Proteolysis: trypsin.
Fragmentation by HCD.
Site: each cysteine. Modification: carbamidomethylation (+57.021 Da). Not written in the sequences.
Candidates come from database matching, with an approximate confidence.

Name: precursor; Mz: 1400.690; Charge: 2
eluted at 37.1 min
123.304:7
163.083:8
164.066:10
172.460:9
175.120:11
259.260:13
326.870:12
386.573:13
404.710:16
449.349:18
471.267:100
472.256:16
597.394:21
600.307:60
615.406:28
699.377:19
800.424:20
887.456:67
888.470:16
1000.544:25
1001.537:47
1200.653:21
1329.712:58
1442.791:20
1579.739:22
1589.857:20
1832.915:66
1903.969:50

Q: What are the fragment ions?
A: 175.12 (y1 +R), 471.27 (y4 +PAQ), 600.31 (y5 +E), 699.38 (y6 +V), 800.42 (y7 +T), 887.46 (y8 +S), 1000.54 (y9 +I), 1200.65 (y11 +SI), 1329.71 (y12 +Q[+0.9840]), 1442.79 (y13 +I), 1589.86 (y14 +F), 1832.92 (y16 +EN), 1903.97 (y17 +A)

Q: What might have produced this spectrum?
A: {"VFQSSANYAENFIQ[+0.9840]SIISTVEPAQR": "99%"}

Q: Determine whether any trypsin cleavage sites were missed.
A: No site was missed.

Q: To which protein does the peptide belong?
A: Phosphoglucomutase-1 (PGM1, P36871), residues 28 to 52.

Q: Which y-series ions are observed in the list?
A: y1, y4, y5, y6, y7, y8, y9, y11, y12, y13, y14, y16 and y17.